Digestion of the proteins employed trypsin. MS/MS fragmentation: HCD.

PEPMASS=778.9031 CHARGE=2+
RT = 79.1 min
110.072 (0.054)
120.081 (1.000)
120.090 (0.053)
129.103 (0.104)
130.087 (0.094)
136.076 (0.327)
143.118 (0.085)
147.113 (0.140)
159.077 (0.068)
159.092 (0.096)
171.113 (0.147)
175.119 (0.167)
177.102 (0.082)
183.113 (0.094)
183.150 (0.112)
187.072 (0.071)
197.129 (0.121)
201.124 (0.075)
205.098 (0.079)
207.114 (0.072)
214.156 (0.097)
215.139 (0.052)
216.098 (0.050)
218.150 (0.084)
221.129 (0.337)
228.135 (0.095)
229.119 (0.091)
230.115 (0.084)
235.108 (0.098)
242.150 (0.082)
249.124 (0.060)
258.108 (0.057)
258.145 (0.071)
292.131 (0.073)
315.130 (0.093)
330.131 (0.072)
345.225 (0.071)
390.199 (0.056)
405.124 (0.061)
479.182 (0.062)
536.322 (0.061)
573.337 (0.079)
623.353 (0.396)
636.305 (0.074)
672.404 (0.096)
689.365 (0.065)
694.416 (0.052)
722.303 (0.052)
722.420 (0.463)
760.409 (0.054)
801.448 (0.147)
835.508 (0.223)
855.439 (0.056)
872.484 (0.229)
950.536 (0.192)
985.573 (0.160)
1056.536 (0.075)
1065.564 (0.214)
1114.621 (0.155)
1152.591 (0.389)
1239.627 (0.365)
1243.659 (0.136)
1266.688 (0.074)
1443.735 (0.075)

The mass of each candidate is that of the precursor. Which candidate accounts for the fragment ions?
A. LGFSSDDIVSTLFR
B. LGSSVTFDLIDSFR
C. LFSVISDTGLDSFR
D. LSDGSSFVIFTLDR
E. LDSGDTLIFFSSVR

A, namely LGFSSDDIVSTLFR.

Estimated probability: 99%
Annotated peaks:
m/z 120.081: immonium F
m/z 143.118: a2
m/z 171.113: b2
m/z 175.119: y1
m/z 177.102: int(GF-28)
m/z 197.129: int(TL-18)
m/z 201.124: int(DI-28)
m/z 205.098: int(GF)
m/z 207.114: int(FS-28)
m/z 215.139: int(TL)
m/z 229.119: int(DI)
m/z 235.108: int(FS)
m/z 292.131: int(GFS)
m/z 405.124: int(SSDD)
m/z 536.322: y4
m/z 623.353: y5
m/z 722.303: b7
m/z 722.420: y6
m/z 835.508: y7
m/z 950.536: y8
m/z 1065.564: y9
m/z 1152.591: y10
m/z 1239.627: y11